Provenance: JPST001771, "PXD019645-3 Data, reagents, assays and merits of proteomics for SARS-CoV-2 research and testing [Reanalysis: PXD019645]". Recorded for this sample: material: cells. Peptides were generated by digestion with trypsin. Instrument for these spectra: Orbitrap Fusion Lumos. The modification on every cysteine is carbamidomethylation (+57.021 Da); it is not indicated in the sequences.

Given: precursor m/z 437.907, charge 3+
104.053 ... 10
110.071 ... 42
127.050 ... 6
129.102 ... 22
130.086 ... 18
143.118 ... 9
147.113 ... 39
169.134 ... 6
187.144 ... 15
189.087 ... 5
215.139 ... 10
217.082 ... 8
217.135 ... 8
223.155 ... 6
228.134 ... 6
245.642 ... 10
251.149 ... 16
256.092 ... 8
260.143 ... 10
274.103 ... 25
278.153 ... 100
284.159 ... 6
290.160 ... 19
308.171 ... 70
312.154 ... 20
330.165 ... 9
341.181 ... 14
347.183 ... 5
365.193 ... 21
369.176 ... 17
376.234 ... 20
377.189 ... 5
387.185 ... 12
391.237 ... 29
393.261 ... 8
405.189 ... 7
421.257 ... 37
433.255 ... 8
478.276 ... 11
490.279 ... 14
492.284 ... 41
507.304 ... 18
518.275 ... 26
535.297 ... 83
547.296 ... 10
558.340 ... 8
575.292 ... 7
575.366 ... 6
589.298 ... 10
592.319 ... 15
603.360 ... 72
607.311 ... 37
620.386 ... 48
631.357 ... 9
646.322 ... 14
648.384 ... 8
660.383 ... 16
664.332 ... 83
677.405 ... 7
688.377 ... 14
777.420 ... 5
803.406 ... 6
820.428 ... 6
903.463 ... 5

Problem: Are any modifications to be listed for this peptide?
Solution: No, there is none to report.

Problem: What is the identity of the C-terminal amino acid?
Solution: Lysine, K.

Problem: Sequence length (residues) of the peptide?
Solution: Number of residues: 12.

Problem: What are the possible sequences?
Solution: GLHLNLGDTIMK - near certain

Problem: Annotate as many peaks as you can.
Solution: 104.05 (imm(M)); 110.07 (imm(H)); 129.10 (y1-H2O+); 130.09 (y1-NH3+); 143.12 (a2+); 147.11 (y1+); 187.14 (int. TI-CO); 189.09 (int. DT-CO); 215.14 (int. TI); 217.08 (int. DT); 223.16 (int. LH-CO); 228.13 (int. LN); 251.15 (int. LH); 256.09 (int. GDT-H2O); 260.14 (y2-H2O+); 274.10 (int. GDT); 278.15 (y2+); 290.16 (b3-H2O+); 308.17 (b3+); 312.15 (int. DTI-H2O); 330.17 (int. DTI); 365.19 (int. HLN); 387.19 (int. LGDT); 391.24 (y3+); 393.26 (a4+); 421.26 (b4+); 478.28 (int. LHLN); 492.28 (y4+); 507.30 (a5+); 518.28 (b5-NH3+); 535.30 (b5+); 589.30 (y5-H2O+); 607.31 (y5+); 620.39 (a6+); 631.36 (b6-NH3+); 646.32 (y6-H2O+); 648.38 (b6+); 664.33 (y6+); 688.38 (b7-NH3+); 777.42 (y7+); 803.41 (b8-NH3+); 820.43 (b8+); 903.46 (b9-H2O+)

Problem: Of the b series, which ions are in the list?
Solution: b3, b4, b5, b6 and b8.

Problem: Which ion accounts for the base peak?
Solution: The peak at m/z 278.153 is y2+: the last 2 residues (MK), charge 1+.